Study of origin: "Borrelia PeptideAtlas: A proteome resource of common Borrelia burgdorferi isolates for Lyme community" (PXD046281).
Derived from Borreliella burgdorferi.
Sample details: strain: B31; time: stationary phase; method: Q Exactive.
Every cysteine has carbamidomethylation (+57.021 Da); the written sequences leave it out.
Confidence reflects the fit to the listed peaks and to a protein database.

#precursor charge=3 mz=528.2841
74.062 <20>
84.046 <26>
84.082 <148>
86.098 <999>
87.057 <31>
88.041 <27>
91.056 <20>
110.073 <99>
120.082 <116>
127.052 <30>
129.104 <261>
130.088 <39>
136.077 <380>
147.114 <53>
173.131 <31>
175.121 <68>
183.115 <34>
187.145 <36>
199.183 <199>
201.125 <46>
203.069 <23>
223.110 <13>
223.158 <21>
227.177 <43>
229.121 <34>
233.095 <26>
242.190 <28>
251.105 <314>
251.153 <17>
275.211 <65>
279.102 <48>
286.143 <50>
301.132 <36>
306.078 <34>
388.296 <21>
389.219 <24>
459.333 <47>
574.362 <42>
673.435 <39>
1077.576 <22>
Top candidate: no reliable match